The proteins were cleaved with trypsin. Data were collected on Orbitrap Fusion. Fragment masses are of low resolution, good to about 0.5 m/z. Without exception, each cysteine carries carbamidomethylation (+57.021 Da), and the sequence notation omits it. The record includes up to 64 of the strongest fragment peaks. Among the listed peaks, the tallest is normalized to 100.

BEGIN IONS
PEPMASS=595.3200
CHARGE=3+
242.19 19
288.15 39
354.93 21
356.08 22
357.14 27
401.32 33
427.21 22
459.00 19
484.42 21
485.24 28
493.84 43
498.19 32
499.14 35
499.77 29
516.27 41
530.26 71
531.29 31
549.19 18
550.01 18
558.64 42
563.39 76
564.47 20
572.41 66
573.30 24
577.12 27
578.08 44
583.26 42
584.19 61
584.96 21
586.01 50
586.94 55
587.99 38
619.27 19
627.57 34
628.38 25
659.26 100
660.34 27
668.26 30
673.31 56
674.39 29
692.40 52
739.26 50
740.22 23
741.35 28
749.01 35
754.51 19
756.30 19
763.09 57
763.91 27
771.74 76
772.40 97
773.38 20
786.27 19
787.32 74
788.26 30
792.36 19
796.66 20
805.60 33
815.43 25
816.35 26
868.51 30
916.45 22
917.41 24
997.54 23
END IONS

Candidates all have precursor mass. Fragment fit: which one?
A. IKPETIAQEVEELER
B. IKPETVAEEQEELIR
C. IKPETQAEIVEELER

Final answer: B, IKPETVAEEQEELIR. Matches among the b and y ions: 6 for A, 20 for B and 5 for C.

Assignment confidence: high, 99%
Annotation: y2 288.15; y3 401.32; y4 530.26; y5 659.26; y6 787.32; y7 916.45; y7^2+ 459.00; y9^2+ 558.64; y13^2+ 771.74; b2 242.19; b6 668.26; b7 739.26; b9 997.54; b9^2+ 499.14; b10^2+ 563.39; b12^2+ 692.40; b13^2+ 749.01; b14^2+ 805.60; y4 M+1 531.29; y5 M+1 660.34; b7 M+1 740.22; y6 M+1 788.26